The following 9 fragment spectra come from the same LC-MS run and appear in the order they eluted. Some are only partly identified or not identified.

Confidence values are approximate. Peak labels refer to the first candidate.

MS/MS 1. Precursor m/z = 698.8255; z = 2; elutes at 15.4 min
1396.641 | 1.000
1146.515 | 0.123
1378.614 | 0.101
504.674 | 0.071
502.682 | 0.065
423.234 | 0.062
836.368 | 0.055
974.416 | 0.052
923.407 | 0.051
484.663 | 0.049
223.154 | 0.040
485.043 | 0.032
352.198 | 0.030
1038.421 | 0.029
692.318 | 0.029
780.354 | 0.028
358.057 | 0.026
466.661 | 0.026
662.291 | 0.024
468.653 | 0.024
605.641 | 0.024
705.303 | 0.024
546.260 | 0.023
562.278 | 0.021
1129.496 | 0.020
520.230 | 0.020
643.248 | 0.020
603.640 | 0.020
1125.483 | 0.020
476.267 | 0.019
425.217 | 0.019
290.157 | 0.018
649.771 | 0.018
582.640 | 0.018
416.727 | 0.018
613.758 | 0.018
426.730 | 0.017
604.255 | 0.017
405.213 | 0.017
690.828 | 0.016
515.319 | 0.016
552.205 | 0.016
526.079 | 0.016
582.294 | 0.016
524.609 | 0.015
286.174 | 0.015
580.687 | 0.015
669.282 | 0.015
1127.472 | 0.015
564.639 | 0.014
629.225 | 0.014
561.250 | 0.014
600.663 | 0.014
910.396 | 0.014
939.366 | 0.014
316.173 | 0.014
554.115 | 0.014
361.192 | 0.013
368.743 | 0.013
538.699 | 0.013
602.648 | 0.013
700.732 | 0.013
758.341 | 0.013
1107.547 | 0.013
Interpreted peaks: 223.154 -> a2; 352.198 -> b3; 423.234 -> b4; 546.260 -> y6; 974.416 -> y10; 1146.515 -> y12; 1396.641 -> parent
Proposed sequence: HITAPSEDGEGGAR
Probability: 0.45
Precursor neutral mass: 1395.636 Da

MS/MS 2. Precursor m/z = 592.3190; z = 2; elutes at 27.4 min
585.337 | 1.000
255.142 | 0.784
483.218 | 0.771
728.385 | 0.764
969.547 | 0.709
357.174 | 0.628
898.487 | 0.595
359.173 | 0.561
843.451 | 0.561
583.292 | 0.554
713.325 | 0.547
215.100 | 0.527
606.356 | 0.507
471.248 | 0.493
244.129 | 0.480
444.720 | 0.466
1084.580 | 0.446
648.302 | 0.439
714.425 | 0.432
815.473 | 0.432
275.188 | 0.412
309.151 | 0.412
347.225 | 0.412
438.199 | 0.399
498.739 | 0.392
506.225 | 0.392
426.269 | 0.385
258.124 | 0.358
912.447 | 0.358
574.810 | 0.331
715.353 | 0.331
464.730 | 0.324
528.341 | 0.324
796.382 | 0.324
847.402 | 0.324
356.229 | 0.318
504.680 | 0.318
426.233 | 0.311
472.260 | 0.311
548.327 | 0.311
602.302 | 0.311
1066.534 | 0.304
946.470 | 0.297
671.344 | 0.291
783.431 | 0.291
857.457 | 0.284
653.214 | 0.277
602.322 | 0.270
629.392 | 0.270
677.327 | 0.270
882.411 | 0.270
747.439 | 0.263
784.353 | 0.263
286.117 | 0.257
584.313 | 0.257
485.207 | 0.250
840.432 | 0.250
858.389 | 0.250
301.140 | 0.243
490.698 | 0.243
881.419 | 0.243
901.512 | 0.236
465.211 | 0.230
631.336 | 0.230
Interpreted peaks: 215.100 -> b2; 471.248 -> y4; 483.218 -> b6-H2O; 898.487 -> y9; 1066.534 -> y11-H2O
Proposed sequence: VDAGGTVILTTH
Probability: 0.70
Precursor neutral mass: 1182.623 Da

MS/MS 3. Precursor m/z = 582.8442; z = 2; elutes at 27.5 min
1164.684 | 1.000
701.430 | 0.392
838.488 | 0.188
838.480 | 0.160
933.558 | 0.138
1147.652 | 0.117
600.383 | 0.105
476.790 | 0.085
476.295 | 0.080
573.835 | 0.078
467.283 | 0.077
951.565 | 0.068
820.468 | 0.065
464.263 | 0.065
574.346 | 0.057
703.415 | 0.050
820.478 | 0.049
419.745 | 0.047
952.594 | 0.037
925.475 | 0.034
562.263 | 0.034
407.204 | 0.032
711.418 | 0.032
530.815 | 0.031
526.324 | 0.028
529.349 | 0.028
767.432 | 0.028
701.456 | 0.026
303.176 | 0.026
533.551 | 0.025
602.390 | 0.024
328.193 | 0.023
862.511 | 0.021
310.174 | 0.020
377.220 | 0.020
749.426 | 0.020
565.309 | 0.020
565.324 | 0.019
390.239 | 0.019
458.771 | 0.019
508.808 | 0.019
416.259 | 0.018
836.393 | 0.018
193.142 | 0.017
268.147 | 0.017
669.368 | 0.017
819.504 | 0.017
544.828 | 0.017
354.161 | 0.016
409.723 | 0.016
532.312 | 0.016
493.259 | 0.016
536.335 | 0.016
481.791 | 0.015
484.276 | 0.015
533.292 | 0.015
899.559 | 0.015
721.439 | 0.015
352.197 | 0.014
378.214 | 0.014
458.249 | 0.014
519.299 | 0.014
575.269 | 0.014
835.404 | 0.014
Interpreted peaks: 303.176 -> y3; 310.174 -> b3-NH3; 352.197 -> internal IHT; 416.259 -> y4; 419.745 -> y8²⁺; 458.771 -> b9-NH3²⁺; 464.263 -> b4; 467.283 -> b9²⁺; 476.295 -> y9²⁺; 529.349 -> y5; 565.309 -> b5; 573.835 -> parent-H2O²⁺; 600.383 -> y6; 701.430 -> y7; 721.439 -> a7; 749.426 -> b7; 820.478 -> y8-H2O; 838.488 -> y8; 862.511 -> b8; 933.558 -> b9; 951.565 -> y9; 1164.684 -> parent
Proposed sequence: NVIHTALLAGR
Probability: 0.99
Matched intensity: 66% | Precursor neutral mass: 1163.674 Da

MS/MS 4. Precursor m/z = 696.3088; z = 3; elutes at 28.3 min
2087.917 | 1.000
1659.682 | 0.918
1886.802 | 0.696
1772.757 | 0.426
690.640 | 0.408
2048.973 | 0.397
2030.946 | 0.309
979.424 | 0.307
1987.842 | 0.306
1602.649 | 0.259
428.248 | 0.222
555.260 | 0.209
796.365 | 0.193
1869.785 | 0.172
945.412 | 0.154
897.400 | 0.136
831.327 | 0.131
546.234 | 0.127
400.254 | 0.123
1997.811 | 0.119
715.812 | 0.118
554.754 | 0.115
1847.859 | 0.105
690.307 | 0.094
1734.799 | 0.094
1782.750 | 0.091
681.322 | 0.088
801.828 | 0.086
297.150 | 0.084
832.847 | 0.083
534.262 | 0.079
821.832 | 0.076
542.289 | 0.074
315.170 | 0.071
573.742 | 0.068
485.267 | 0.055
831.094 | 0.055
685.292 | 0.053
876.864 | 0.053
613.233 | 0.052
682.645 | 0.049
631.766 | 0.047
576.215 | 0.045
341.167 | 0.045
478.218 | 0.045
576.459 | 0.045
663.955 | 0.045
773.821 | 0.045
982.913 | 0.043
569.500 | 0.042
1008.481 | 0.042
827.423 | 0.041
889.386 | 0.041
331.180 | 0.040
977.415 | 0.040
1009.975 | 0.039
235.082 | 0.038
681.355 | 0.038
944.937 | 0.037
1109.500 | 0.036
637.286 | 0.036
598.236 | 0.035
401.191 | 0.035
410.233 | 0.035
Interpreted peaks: -
Proposed sequence: not identified
Precursor neutral mass: 2085.905 Da

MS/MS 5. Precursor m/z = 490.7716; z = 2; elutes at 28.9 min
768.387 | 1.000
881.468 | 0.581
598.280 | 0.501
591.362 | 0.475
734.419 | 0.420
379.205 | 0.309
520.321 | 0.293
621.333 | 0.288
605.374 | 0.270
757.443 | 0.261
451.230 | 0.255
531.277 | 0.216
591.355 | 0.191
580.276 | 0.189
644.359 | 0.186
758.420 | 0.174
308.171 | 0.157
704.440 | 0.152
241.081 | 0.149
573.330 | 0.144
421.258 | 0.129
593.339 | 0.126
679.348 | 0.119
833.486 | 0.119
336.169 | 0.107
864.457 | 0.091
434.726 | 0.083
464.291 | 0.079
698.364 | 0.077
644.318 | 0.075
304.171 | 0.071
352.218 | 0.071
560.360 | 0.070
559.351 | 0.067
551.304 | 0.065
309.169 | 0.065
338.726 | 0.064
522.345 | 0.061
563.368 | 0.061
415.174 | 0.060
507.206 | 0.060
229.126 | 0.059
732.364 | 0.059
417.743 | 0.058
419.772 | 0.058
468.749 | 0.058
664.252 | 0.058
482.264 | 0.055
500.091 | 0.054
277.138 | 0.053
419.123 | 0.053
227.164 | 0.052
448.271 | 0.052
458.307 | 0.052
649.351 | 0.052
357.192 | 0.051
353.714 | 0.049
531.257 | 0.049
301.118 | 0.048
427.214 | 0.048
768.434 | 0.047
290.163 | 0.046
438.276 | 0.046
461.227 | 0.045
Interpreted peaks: 308.171 -> internal AVH; 379.205 -> internal AVHA; 451.230 -> internal HALE; 461.227 -> y4; 482.264 -> parent-NH3²⁺; 520.321 -> b5; 563.368 -> a6; 580.276 -> y5-H2O; 591.362 -> b6; 598.280 -> y5; 704.440 -> b7; 768.387 -> y7; 833.486 -> b8; 881.468 -> y8
Proposed sequence: VLAVHALEE
Probability: 0.99
Matched intensity: 46% | Precursor neutral mass: 979.529 Da

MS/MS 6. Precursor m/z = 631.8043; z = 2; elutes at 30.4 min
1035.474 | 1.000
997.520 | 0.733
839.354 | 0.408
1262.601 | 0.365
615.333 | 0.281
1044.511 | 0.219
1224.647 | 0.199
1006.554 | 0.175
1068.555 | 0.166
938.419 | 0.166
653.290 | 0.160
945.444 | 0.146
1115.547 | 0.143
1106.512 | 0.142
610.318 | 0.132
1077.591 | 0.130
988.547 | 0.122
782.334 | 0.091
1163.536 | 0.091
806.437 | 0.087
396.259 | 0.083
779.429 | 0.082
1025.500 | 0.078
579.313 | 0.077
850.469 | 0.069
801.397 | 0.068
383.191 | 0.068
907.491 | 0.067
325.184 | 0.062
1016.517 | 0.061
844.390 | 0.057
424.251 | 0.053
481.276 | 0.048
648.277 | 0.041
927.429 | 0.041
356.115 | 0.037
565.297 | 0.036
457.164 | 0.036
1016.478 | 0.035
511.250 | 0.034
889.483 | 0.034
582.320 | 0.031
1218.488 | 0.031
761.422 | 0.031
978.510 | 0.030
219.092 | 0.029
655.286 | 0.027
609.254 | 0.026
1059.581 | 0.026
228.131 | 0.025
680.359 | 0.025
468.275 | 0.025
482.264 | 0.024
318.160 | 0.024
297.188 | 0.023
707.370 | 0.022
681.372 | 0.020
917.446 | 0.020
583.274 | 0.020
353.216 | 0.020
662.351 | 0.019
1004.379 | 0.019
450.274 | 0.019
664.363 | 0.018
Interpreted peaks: -
Proposed sequence: no confident match
Precursor neutral mass: 1261.594 Da

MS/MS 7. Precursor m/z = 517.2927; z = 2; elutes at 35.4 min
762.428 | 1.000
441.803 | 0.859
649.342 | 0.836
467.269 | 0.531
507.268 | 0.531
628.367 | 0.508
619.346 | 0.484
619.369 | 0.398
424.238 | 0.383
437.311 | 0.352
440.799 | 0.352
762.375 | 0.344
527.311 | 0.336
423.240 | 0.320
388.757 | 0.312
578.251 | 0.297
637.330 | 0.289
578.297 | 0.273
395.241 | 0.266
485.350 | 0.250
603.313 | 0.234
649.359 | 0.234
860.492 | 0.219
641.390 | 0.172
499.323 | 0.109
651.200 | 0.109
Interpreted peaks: 499.323 -> a6; 507.268 -> y4; 527.311 -> b6; 578.297 -> y5; 649.342 -> y6; 762.428 -> y7; 860.492 -> b9-H2O
Proposed sequence: TGILAALTHH
Probability: 0.80
Precursor neutral mass: 1032.571 Da

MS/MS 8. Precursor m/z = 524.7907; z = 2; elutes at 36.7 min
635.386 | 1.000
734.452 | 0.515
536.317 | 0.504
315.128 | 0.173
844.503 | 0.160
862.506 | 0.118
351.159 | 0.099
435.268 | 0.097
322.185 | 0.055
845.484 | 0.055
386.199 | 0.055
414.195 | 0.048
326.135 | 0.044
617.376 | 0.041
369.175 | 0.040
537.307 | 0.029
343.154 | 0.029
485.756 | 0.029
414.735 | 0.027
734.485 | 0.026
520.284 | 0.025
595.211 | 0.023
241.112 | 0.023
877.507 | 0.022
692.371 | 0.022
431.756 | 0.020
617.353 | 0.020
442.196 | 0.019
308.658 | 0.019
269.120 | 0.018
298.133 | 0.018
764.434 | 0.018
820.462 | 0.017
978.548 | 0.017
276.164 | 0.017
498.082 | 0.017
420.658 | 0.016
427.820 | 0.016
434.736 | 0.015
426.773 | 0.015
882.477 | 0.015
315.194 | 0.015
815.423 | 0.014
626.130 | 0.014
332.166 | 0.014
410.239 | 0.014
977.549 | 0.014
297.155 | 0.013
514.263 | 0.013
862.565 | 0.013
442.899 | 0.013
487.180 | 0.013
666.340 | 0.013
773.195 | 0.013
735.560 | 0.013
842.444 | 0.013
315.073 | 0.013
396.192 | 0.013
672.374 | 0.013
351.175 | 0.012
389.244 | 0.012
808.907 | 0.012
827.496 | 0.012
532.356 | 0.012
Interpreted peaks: 315.128 -> b3; 322.185 -> y2; 386.199 -> a4; 396.192 -> b4-H2O; 414.195 -> b4; 431.756 -> y7²⁺; 435.268 -> y3; 536.317 -> y4; 617.376 -> y5-H2O; 635.386 -> y5; 734.452 -> y6; 844.503 -> y7-H2O; 845.484 -> y7-NH3; 862.506 -> y7; 977.549 -> y8
Proposed sequence: ADQVVTLFR
Probability: 0.99
Matched intensity: 75% | Precursor neutral mass: 1047.567 Da

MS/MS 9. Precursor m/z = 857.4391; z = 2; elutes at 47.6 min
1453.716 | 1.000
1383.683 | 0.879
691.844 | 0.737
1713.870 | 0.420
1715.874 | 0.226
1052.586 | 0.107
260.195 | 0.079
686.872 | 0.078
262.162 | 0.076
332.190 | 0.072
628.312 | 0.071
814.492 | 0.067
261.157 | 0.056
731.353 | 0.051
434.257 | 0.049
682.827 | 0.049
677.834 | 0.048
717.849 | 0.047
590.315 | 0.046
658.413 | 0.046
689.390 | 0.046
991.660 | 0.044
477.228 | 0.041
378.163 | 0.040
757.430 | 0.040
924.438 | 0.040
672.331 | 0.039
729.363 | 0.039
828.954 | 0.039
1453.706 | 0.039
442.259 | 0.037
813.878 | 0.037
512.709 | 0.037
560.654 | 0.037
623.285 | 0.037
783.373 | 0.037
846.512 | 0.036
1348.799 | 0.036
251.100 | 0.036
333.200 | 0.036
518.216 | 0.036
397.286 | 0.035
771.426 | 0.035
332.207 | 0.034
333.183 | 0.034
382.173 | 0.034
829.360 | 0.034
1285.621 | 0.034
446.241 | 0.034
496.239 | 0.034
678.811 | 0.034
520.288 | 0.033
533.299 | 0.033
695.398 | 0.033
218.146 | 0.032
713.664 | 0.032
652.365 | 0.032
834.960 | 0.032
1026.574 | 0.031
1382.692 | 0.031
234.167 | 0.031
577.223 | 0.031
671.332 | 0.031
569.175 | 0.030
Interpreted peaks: 260.195 -> y2; 261.157 -> b2; 332.190 -> b3; 658.413 -> y6; 682.827 -> y14-H2O²⁺; 691.844 -> y14²⁺; 814.492 -> y8; 1285.621 -> y13; 1382.692 -> y14; 1453.716 -> y15; 1713.870 -> parent
Proposed sequence: FIAPDSN[Ammonia-loss]GDGVADLVLK
Probability: 0.35
Precursor neutral mass: 1712.864 Da

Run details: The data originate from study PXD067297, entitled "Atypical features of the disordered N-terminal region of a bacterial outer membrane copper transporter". Species of origin: Caulobacter vibrioides NA1000. Sample conditions: strain: NA1000; medium: PYE. The proteins were cleaved with trypsin. Instrument | timsTOF Pro.